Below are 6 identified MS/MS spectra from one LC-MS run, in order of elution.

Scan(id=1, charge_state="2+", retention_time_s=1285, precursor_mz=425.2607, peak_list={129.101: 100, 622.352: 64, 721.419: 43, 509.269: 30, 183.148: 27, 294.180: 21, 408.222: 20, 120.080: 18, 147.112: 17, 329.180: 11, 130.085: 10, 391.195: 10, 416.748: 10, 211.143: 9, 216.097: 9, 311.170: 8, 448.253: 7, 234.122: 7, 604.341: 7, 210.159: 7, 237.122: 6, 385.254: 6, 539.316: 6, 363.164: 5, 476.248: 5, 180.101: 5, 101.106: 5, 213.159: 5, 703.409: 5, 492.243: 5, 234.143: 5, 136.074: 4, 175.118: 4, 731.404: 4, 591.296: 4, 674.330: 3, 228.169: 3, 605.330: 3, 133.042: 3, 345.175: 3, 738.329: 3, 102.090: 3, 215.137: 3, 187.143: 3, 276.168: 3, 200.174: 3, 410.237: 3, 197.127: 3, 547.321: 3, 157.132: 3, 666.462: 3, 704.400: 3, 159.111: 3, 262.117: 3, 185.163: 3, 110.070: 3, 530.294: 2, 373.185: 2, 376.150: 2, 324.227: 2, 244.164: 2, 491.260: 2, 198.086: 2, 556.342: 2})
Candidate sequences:
1. KVLTNFK | 0.99
Fragment ions: 147.112 [y1]; 294.180 [y2]; 408.222 [y3]; 509.269 [y4]; 622.352 [y5]; 721.419 [y6]; 228.169 [b2]; 556.342 [b5]; 703.409 [b6]; 129.101 [y1-H2O]; 130.085 [y1-NH3]; 276.168 [y2-H2O]; 391.195 [y3-NH3]; 491.260 [y4-H2O]; 492.243 [y4-NH3]; 604.341 [y5-H2O]; 605.330 [y5-NH3]; 704.400 [y6-NH3]; 210.159 [b2-H2O]; 211.143 [b2-NH3]; 324.227 [b3-NH3]; 539.316 [b5-NH3]; 101.106 [a1]; 200.174 [a2]; 416.748 [precursor-NH3(2+)]; 185.163 [internal VL-CO]; 187.143 [internal LT-CO]; 197.127 [internal LT-H2O]; 198.086 [internal TN-H2O]; 213.159 [internal VL]; 215.137 [internal LT]; 216.097 [internal TN]; 234.122 [internal NF-CO]; 262.117 [internal NF]; 311.170 [internal LTN-H2O]; 329.180 [internal LTN]; 363.164 [internal TNF]; 476.248 [internal LTNF]; 120.080 [immonium F]

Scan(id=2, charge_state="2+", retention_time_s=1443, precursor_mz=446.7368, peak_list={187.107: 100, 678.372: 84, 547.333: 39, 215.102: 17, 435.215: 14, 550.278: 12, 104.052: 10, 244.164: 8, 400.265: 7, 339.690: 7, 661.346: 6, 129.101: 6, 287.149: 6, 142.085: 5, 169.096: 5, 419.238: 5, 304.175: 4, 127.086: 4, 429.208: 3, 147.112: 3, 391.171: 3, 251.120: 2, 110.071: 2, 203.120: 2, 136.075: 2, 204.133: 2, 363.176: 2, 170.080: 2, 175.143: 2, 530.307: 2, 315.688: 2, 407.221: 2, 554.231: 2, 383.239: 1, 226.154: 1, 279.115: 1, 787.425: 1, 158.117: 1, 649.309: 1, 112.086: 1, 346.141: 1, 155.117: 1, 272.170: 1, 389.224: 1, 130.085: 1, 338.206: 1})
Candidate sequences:
1. DVMFRPK | 0.99
Fragment ions: 147.112 [y1]; 244.164 [y2]; 400.265 [y3]; 547.333 [y4]; 678.372 [y5]; 339.690 [y5(2+)]; 389.224 [y6(2+)]; 215.102 [b2]; 346.141 [b3]; 649.309 [b5]; 129.101 [y1-H2O]; 130.085 [y1-NH3]; 226.154 [y2-H2O]; 383.239 [y3-NH3]; 530.307 [y4-NH3]; 661.346 [y5-NH3]; 187.107 [a2]; 251.120 [internal MF-CO]; 279.115 [internal MF]; 304.175 [internal FR]; 435.215 [internal MFR]; 104.052 [immonium M]; 112.086 [immonium R-NH3]

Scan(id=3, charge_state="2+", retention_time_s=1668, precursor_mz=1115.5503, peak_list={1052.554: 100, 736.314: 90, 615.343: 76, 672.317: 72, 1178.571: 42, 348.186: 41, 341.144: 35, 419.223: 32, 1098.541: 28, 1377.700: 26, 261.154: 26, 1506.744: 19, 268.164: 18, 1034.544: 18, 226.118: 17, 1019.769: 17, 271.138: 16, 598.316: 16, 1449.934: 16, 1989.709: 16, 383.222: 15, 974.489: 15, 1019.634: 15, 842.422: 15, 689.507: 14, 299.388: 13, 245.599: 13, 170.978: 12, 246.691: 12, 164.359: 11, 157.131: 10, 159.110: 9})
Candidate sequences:
1. GVNPENLEAKGFGSSQPVASNK | 0.90
Fragment ions: 261.154 [y2]; 348.186 [y3]; 419.223 [y4]; 615.343 [y6]; 974.489 [y10]; 1178.571 [y12]; 1377.700 [y14]; 1506.744 [y15]; 271.138 [b3]; 598.316 [y6-NH3]; 226.118 [internal QP]; 268.164 [internal PVA]; 341.144 [internal NPE]

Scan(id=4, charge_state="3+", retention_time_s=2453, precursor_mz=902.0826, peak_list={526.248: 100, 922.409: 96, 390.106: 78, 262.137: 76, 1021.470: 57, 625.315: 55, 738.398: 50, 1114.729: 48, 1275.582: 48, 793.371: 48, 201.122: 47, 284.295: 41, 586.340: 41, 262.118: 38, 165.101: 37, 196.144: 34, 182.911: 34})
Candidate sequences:
1. VDKTEGYEVVYFC[Carbamidomethyl]NDFLVTYDK | 0.90
Fragment ions: 262.137 [y2]; 526.248 [y4]; 625.315 [y5]; 738.398 [y6]; 793.371 [b7]; 922.409 [b8]; 1021.470 [b9]; 201.122 [internal VT]; 390.106 [internal C[Carbamidomethyl]ND]

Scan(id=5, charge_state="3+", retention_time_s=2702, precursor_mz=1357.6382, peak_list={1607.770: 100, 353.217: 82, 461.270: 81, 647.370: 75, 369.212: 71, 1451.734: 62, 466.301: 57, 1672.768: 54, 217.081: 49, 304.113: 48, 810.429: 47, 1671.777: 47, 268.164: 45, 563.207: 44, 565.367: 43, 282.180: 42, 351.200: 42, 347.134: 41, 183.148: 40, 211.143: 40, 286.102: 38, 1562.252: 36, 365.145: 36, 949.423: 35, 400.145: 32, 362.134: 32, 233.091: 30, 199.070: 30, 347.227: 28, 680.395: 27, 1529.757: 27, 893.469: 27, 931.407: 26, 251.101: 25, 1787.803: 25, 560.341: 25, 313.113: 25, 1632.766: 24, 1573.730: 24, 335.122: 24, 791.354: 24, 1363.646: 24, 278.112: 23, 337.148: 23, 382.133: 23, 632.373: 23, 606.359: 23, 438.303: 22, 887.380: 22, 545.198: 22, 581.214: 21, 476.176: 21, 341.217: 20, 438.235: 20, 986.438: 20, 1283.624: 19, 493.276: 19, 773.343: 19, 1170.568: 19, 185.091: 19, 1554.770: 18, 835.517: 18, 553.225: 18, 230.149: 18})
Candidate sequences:
1. GGYSESPLGTPALALVDTYTKYDPFNNNQM[Oxidation]YSVNSIK | 0.90
Fragment ions: 347.227 [y3]; 461.270 [y4]; 560.341 [y5]; 647.370 [y6]; 810.429 [y7]; 1671.777 [y14]; 278.112 [b3]; 365.145 [b4]; 581.214 [b6]; 791.354 [b8]; 949.423 [b10]; 893.469 [y8-CH4SO]; 1607.770 [y14-CH4SO]; 347.134 [b4-H2O]; 476.176 [b5-H2O]; 563.207 [b6-H2O]; 773.343 [b8-H2O]; 931.407 [b10-H2O]; 1283.624 [b14-H2O]; 337.148 [a4]; 553.225 [a6]; 268.164 [internal PLG]; 282.180 [internal PAL]; 286.102 [internal SES-H2O]; 304.113 [internal SES]; 353.217 [internal PALA]; 369.212 [internal PLGT]; 466.301 [internal PALAL]; 565.367 [internal PALALV]; 1672.768 [y14 isotope]

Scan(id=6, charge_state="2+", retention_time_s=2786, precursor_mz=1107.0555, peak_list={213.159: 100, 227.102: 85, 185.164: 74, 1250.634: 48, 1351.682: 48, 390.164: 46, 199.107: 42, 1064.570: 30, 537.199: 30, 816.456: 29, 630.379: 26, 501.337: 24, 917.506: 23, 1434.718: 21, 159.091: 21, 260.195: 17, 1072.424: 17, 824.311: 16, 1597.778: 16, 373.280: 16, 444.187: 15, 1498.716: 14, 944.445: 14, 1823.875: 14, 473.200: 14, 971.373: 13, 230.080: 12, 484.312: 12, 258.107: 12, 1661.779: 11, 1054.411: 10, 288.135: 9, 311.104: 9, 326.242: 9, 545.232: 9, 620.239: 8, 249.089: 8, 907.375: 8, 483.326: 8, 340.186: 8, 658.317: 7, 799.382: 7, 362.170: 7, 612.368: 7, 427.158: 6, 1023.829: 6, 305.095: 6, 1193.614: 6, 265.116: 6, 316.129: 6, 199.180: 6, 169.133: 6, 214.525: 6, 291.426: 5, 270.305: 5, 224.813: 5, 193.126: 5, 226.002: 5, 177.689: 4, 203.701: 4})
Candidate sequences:
1. VLLPEYM[Oxidation]TGEFTWEQLLK | 0.99
Fragment ions: 260.195 [y2]; 373.280 [y3]; 501.337 [y4]; 630.379 [y5]; 816.456 [y6]; 917.506 [y7]; 1064.570 [y8]; 1193.614 [y9]; 1250.634 [y10]; 1351.682 [y11]; 1498.716 [y12]; 1661.779 [y13]; 944.445 [y15(2+)]; 213.159 [b2]; 326.242 [b3]; 483.326 [y4-H2O]; 484.312 [y4-NH3]; 612.368 [y5-H2O]; 1434.718 [y12-CH4SO]; 1597.778 [y13-CH4SO]; 1823.875 [y15-CH4SO]; 185.164 [a2]; 199.107 [internal PE-CO]; 227.102 [internal PE]; 249.089 [internal M[Oxidation]T]; 258.107 [internal EQ]; 288.135 [internal TW]; 311.104 [internal YM[Oxidation]]; 316.129 [internal WE]; 340.186 [internal LPE]; 390.164 [internal PEY]; 444.187 [internal WEQ]; 537.199 [internal PEYM[Oxidation]]; 545.232 [internal TWEQ]; 159.091 [immonium W]

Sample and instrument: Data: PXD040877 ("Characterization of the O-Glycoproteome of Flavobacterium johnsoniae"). The sample was obtained from Flavobacterium johnsoniae UW101. Conditions of this sample: strain: UW101; material: soluble fraction; extract: SDS-PAGE gel bands, trypsin digest. Proteolysis: trypsin. Spectra were acquired on Orbitrap Fusion Lumos.